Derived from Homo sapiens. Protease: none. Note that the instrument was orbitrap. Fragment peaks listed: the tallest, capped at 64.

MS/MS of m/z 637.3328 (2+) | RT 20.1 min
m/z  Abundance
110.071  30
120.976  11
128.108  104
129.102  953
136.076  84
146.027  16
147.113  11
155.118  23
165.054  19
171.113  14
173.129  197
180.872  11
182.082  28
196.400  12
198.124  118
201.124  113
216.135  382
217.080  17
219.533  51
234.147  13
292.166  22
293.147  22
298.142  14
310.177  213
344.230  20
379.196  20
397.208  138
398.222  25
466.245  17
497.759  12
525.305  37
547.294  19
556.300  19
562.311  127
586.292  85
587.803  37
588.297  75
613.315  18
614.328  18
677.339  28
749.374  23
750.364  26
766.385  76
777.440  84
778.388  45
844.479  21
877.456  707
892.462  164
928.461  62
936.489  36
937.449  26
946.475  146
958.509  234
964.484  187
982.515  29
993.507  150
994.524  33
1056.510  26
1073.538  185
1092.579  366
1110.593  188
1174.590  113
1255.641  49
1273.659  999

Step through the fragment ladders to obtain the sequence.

A precursor at m/z 637.3328 with charge 2+ means a neutral mass of 1272.651 Da.

Here is the y series, read from the C-terminus and starting from water plus a proton (19.018):
y1 182.082: +163.064 = Y
y2 310.177: +128.095 = K
y3 397.208: +87.031 = S
y4 525.305: +128.097 = K
y6 844.479: +319.174 = possibly R + Y (order not shown)
y7 958.509: +114.030 = N
y8 1073.538: +115.029 = D
y9 1174.590: +101.052 = T
Interval from the last y ion to the full peptide (MH+): 99.07 = V

b series, read from the N-terminus, beginning at a proton (1.007):
b2 201.124: +200.117 = possibly L/I + S, or T + V (order not shown)
b 586.292: +385.168 = residues not identified by this step
b 877.456: +291.164 = possibly K + Y (order not shown)
b 964.484: +87.028 = S
b 1092.579: +128.095 = K
From the final b ion to the full peptide (MH+, water subtracted): 163.07 = Y

Given the precursor mass, the b ion at 586.292 and the y ion at 844.479 break bonds that are 156.11 apart: R
Given the precursor mass, the b ion at 586.292 and the y ion at 525.305 break bonds that are 163.07 apart: Y

Answer: the peptide is VTDNRYKSKY, with calculated mass 1272.646 Da.

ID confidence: 0.99
Peak assignments:
imm. Y: 136.076
a2: 173.129
y1: 182.082
KS-18 internal: 198.124
b2: 201.124
KS internal: 216.135
y2-18: 292.166
y2-17: 293.147
b3-18: 298.142
y2: 310.177
KSK internal: 344.230
y3-18: 379.196
y3: 397.208
y4: 525.305
NRYK internal: 562.311
b5: 586.292
y9^2+: 587.803
y6: 844.479
b7: 877.456
a8: 936.489
b8-18: 946.475
y7: 958.509
b8: 964.484
y8-17: 1056.510
y8: 1073.538
b9: 1092.579
y9: 1174.590
prec: 1273.659